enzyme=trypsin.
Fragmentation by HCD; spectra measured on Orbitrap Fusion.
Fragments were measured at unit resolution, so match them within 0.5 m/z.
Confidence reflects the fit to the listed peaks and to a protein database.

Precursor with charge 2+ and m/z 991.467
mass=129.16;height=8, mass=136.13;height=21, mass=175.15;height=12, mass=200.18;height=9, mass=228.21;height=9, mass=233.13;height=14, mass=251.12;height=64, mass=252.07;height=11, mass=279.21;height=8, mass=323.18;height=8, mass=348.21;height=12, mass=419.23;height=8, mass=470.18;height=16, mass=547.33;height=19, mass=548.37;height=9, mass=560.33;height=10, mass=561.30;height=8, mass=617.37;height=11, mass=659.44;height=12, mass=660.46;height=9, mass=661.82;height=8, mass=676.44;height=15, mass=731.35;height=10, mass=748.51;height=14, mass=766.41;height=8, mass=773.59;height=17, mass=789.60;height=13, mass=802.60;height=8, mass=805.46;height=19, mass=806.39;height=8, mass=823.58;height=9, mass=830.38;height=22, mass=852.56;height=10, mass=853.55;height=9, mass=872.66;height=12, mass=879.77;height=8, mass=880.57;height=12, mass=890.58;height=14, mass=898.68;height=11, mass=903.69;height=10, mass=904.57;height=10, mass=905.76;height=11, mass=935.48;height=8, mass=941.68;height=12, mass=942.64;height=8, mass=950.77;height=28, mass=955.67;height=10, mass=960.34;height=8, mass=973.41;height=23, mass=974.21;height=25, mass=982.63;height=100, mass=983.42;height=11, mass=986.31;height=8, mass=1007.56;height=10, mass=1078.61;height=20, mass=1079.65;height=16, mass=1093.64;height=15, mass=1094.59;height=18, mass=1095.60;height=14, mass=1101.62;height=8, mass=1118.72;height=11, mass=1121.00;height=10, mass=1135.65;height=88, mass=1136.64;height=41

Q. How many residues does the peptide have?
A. Residue count: 18.

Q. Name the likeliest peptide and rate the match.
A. QASEAM(ox)NVGSTTLESWVR
Certainty: 99%

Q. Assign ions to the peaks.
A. 175.15: y1 +R, 547.33: y4 +SWV, 676.44: y5 +E, 789.60: y6 +L, 890.58: y7 +T, 1078.61: y9 +ST, 1135.65: y10 +G, 200.18: b2 +QA, 904.57: b9, 470.18: b5-17, 617.37: b6-17, 731.35: b7-17, 830.38: b8-17, 973.41: b10-18, 748.51: b7 or y13^2, 982.63: prec-18^2, 548.37: y4 isotope, 1079.65: y9 isotope, 1136.64: y10 isotope

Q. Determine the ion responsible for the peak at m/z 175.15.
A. The peak at m/z 175.15 comes from y1, that is, the last residue (R), charge 1+.

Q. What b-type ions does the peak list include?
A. b2 and b9.

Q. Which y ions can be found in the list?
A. y1, y4, y5, y6, y7, y9 and y10.

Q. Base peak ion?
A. m/z 982.63 represents prec-18^2, namely the whole peptide after loss of water.